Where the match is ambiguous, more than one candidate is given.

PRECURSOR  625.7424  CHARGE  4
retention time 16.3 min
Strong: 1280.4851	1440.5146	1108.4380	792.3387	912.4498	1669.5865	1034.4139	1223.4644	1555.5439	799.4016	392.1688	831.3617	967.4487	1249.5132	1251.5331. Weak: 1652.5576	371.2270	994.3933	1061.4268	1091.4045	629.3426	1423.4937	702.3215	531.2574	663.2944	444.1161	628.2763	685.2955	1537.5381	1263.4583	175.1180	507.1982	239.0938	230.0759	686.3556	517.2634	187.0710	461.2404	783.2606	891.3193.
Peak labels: 175.12 -> y1, 187.07 -> internal-GE, 230.08 -> internal-ND, 371.23 -> b3, 392.17 -> y3, 507.20 -> y4, 531.26 -> b4, 628.28 -> b5-NH3, 663.29 -> y5, 685.30 -> b6-NH3, 702.32 -> b6, 792.34 -> y6, 831.36 -> b7, 994.39 -> y8, 1091.40 -> y9-NH3, 1108.44 -> y9, 1223.46 -> y10, 1263.46 -> y11-NH3, 1280.49 -> y11, 1423.49 -> y12-NH3, 1440.51 -> y12, 1537.54 -> y13-H2O, 1555.54 -> y13, 1652.56 -> y14-NH3, 1669.59 -> y14
Best match: KLEC(cam)NGENDC(cam)GDNSDERDC(cam)GR 99%
Theoretical neutral mass: 2498.9445 Da | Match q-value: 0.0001 | From protein: Complement component C6 (C6, P13671) | Observed mass: 2498.940 Da | Residues the ladder does not order: K1-E3, N5-G6, S14-D15, C19-G20

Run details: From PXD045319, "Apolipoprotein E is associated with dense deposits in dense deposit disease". The sample analysed here came from Homo sapiens. Experimental condition: material: laser-microdissected glomeruli (FFPE kidney biopsy); clinical group: dense deposit disease. Cleavage enzyme: trypsin.